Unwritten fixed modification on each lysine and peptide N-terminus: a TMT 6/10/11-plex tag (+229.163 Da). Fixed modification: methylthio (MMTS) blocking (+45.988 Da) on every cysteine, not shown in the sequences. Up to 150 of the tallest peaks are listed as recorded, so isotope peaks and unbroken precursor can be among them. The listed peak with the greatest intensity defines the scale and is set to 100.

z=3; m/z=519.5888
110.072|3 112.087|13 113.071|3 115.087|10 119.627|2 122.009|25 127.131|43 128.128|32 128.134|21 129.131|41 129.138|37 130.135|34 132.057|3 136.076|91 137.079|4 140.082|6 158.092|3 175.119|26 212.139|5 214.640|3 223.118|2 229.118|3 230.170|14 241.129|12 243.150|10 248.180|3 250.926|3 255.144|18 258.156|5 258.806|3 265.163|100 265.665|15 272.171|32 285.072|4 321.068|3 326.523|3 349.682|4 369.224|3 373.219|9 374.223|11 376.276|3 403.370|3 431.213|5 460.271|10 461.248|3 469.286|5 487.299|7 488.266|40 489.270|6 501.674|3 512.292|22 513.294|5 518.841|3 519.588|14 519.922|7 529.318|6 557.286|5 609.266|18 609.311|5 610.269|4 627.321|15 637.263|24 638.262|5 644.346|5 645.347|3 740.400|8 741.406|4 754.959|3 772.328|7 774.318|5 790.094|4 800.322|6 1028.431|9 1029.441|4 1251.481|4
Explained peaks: {"175.119": "y1", "272.171": "y2", "214.640": "y3^2+", "529.318": "y4", "265.163": "y4^2+", "644.346": "y5", "374.223": "b2", "488.266": "b3", "637.263": "b4", "800.322": "b5", "1028.431": "b7", "158.092": "y1-NH3", "255.144": "y2-NH3", "512.292": "y4-NH3", "627.321": "y5-NH3", "740.400": "y6-NH3", "460.271": "a3", "609.266": "a4", "772.328": "a5", "519.588": "p^3+", "229.118": "LD internal", "258.156": "TR internal", "321.068": "GNC internal", "112.087": "immonium R-NH3", "136.076": "immonium Y", "230.170": "whole tag", "127.131": "reporter ion", "128.128": "reporter ion", "128.134": "reporter ion", "129.131": "reporter ion", "129.138": "reporter ion", "130.135": "reporter ion", "137.079": "immonium Y 13C", "265.665": "y4^2+ 13C", "489.270": "b3 13C", "513.294": "y4-NH3 13C", "519.922": "p^3+ 13C", "610.269": "a4 13C", "638.262": "b4 13C", "645.347": "y5 13C", "741.406": "y6-NH3 13C", "1029.441": "b7 13C"}
Best candidate: SGNCYLDTRPR - 0.99
Mods: only the fixed ones; Formula: C61[13C]4H106N19[15N]O20S2; Matched intensity: 82%; Bonds covered: 9 of 10; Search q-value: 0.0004; From protein: Fibrillin-1 (FBN1, G1SKM2); Organism: Oryctolagus cuniculus; Residues the ladder does not order: S1-G2

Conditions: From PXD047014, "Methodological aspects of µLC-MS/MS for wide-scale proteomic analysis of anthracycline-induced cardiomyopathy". The sample originates from Oryctolagus cuniculus. The sample: strain: New Zealand White; material: left ventricular myocardium; tmt channels: daunorubicin-treated and saline control, 3 animals each. Digestion was done with trypsin. Measured on Q Exactive (HCD).